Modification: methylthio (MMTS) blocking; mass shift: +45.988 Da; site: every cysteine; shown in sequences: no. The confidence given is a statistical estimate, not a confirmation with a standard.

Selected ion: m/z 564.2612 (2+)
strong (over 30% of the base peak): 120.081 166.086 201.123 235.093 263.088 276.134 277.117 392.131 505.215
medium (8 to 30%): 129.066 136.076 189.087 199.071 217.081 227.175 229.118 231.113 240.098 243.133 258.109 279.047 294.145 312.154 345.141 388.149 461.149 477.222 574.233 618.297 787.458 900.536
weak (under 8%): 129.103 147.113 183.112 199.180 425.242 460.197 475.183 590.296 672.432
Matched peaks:
392.131: b3
166.086: y1
120.081: Imm-F
277.117: y2-NH3
505.215: b4
235.093: a2
276.134: y2-H2O
263.088: b2
201.123: LS internal
217.081: SE internal
294.145: y2
345.141: SEQ internal
279.047: CE internal
189.087: SE-CO internal
243.133: EL internal
240.098: EQ-H2O internal
477.222: a4
227.175: LL internal
258.109: EQ internal
199.071: SE-H2O internal
618.297: b5
199.180: LL-CO internal
183.112: LS-H2O internal
Potential peptides:
  LCELLSEQF | near certain
Calculated mass: 1126.5039 Da | Precursor mass error: +3.5 ppm | Share of listed intensity explained: 81% | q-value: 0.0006 | Protein's organism: Rattus norvegicus | Order not fixed by the main ion series: L1-C2, S6-E7

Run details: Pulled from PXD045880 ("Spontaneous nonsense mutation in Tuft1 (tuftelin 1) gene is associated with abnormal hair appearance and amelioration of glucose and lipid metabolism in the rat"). Sample source (organism): Rattus norvegicus. Sample conditions: strain: BXH6 recombinant inbred; material: liver; genotype: Tuft1 nonsense mutant. Enzymatic digestion was performed using trypsin. Note that the data were acquired on Orbitrap Exploris 480 with HCD fragmentation.